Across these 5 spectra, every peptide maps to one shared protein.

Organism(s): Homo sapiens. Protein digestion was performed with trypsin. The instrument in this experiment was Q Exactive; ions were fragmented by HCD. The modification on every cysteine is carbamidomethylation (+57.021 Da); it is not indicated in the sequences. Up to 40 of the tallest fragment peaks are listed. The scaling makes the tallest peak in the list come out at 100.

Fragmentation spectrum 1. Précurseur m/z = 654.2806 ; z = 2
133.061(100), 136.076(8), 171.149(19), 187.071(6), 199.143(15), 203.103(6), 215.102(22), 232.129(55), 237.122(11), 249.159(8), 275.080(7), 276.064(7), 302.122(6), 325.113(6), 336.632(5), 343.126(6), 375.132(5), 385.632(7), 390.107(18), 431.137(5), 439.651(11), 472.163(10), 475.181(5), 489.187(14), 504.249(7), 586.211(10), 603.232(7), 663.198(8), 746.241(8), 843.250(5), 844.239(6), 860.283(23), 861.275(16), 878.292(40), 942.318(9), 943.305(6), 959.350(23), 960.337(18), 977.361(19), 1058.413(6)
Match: QSSGENCDVVVN - 0.99
Peak labels:
133.061(100) (y1), 136.076(8) (?), 171.149(19) (internal-VV-CO), 187.071(6) (internal-GE), 199.143(15) (internal-VV), 203.103(6) (?), 215.102(22) (y2-NH3), 232.129(55) (y2), 237.122(11) (?), 249.159(8) (?), 275.080(7) (internal-NC), 276.064(7) (internal-CD), 302.122(6) (?), 325.113(6) (?), 336.632(5) (?), 343.126(6) (b4-NH3), 375.132(5) (internal-CDV), 385.632(7) (?), 390.107(18) (internal-NCD), 431.137(5) (?), 439.651(11) (?), 472.163(10) (b5-NH3), 475.181(5) (?), 489.187(14) (?), 504.249(7) (?), 586.211(10) (b6-NH3), 603.232(7) (b6), 663.198(8) (?), 746.241(8) (b7-NH3), 843.250(5) (?), 844.239(6) (?), 860.283(23) (b8-H2O), 861.275(16) (?), 878.292(40) (b8), 942.318(9) (?), 943.305(6) (?), 959.350(23) (b9-H2O), 960.337(18) (b9-NH3), 977.361(19) (b9), 1058.413(6) (b10-H2O)

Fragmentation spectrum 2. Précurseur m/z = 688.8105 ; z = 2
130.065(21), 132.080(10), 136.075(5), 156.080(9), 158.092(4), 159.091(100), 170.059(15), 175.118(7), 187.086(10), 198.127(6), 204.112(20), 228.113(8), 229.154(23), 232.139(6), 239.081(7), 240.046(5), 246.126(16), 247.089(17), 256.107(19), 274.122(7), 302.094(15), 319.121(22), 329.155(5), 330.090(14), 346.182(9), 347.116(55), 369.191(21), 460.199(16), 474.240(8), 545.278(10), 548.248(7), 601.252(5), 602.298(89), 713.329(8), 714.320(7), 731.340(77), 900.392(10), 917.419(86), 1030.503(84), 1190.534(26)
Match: WCLWEGAQNGR - 0.99
Peak labels:
130.065(21) (?), 132.080(10) (?), 136.075(5) (?), 156.080(9) (?), 158.092(4) (y1-NH3), 159.091(100) (imm. W), 170.059(15) (?), 175.118(7) (y1), 187.086(10) (?), 198.127(6) (?), 204.112(20) (?), 228.113(8) (?), 229.154(23) (?), 232.139(6) (y2), 239.081(7) (?), 240.046(5) (?), 246.126(16) (internal-CL-CO), 247.089(17) (?), 256.107(19) (?), 274.122(7) (internal-CL), 302.094(15) (?), 319.121(22) (a2), 329.155(5) (y3-NH3), 330.090(14) (?), 346.182(9) (y3), 347.116(55) (b2), 369.191(21) (?), 460.199(16) (b3), 474.240(8) (y4), 545.278(10) (y5), 548.248(7) (?), 601.252(5) (?), 602.298(89) (y6), 713.329(8) (y7-H2O), 714.320(7) (y7-NH3), 731.340(77) (y7), 900.392(10) (y8-NH3), 917.419(86) (y8), 1030.503(84) (y9), 1190.534(26) (y10)

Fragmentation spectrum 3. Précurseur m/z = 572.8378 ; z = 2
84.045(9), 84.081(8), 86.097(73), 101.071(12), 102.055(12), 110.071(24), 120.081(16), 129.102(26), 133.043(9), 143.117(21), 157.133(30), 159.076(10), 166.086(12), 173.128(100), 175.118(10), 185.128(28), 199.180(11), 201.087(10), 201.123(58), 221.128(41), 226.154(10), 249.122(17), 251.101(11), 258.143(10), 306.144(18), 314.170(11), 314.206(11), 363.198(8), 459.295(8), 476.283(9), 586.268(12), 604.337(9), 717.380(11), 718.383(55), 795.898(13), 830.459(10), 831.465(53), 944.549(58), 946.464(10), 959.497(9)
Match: TVILNQLTSR - 0.99
Peak labels:
84.045(9) (imm. Q-NH3), 84.081(8) (?), 86.097(73) (imm. L/I), 101.071(12) (imm. Q), 102.055(12) (?), 110.071(24) (?), 120.081(16) (?), 129.102(26) (?), 133.043(9) (?), 143.117(21) (?), 157.133(30) (?), 159.076(10) (?), 166.086(12) (?), 173.128(100) (a2), 175.118(10) (y1), 185.128(28) (?), 199.180(11) (?), 201.087(10) (?), 201.123(58) (b2), 221.128(41) (?), 226.154(10) (?), 249.122(17) (?), 251.101(11) (?), 258.143(10) (?), 306.144(18) (?), 314.170(11) (?), 314.206(11) (b3), 363.198(8) (y3), 459.295(8) (?), 476.283(9) (y4), 586.268(12) (?), 604.337(9) (y5), 717.380(11) (?), 718.383(55) (y6), 795.898(13) (?), 830.459(10) (?), 831.465(53) (y7), 944.549(58) (y8), 946.464(10) (?), 959.497(9) (?)

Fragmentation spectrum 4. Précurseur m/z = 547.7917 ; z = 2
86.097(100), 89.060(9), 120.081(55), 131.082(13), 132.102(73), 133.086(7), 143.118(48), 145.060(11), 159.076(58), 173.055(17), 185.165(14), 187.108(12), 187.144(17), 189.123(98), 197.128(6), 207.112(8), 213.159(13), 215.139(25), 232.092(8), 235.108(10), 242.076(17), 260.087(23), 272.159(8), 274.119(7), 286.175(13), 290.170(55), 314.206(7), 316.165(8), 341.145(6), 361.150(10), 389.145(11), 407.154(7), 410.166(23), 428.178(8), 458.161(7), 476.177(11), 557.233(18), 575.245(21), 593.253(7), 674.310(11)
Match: DGSFSVVITGL - 0.99
Peak labels:
86.097(100) (imm. L/I), 89.060(9) (?), 120.081(55) (imm. F), 131.082(13) (internal-TG-CO), 132.102(73) (y1), 133.086(7) (?), 143.118(48) (?), 145.060(11) (a2), 159.076(58) (internal-TG), 173.055(17) (b2), 185.165(14) (internal-VI-CO), 187.108(12) (internal-SV), 187.144(17) (internal-IT-CO), 189.123(98) (y2), 197.128(6) (internal-IT-H2O), 207.112(8) (internal-SF-CO), 213.159(13) (internal-VI), 215.139(25) (internal-IT), 232.092(8) (a3), 235.108(10) (internal-SF), 242.076(17) (b3-H2O), 260.087(23) (b3), 272.159(8) (y3-H2O), 274.119(7) (?), 286.175(13) (internal-SVV), 290.170(55) (y3), 314.206(7) (internal-VIT), 316.165(8) (?), 341.145(6) (?), 361.150(10) (?), 389.145(11) (b4-H2O), 407.154(7) (b4), 410.166(23) (?), 428.178(8) (?), 458.161(7) (?), 476.177(11) (b5-H2O), 557.233(18) (?), 575.245(21) (b6-H2O), 593.253(7) (b6), 674.310(11) (b7-H2O)

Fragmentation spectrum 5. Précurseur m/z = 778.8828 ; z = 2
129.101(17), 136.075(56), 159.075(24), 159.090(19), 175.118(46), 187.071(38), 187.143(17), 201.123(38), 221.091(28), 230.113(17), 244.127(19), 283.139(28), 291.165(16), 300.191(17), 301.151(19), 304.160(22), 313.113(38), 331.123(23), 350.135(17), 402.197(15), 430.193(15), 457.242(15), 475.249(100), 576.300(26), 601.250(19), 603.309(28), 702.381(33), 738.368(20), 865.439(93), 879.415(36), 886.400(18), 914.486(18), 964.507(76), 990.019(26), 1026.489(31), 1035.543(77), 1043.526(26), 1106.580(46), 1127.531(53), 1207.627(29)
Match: YGETAAVYVAVEER - 0.99
Peak labels:
129.101(17) (?), 136.075(56) (imm. Y), 159.075(24) (internal-GE-CO), 159.090(19) (?), 175.118(46) (y1), 187.071(38) (internal-GE), 187.143(17) (?), 201.123(38) (?), 221.091(28) (b2), 230.113(17) (?), 244.127(19) (internal-TAA), 283.139(28) (?), 291.165(16) (?), 300.191(17) (?), 301.151(19) (?), 304.160(22) (y2), 313.113(38) (?), 331.123(23) (?), 350.135(17) (b3), 402.197(15) (?), 430.193(15) (?), 457.242(15) (?), 475.249(100) (?), 576.300(26) (?), 601.250(19) (?), 603.309(28) (y5), 702.381(33) (y6), 738.368(20) (?), 865.439(93) (y7), 879.415(36) (?), 886.400(18) (?), 914.486(18) (?), 964.507(76) (y8), 990.019(26) (?), 1026.489(31) (?), 1035.543(77) (y9), 1043.526(26) (?), 1106.580(46) (y10), 1127.531(53) (?), 1207.627(29) (y11)

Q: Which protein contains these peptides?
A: Polymeric immunoglobulin receptor (PIGR, P01833).

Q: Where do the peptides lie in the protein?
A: QSSGENCDVVVN (273-284), DGSFSVVITGL (305-315), WCLWEGAQNGR (384-394), TVILNQLTSR (425-434), YGETAAVYVAVEER (552-565).

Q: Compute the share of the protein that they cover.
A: 58 of its 764 residues (8%).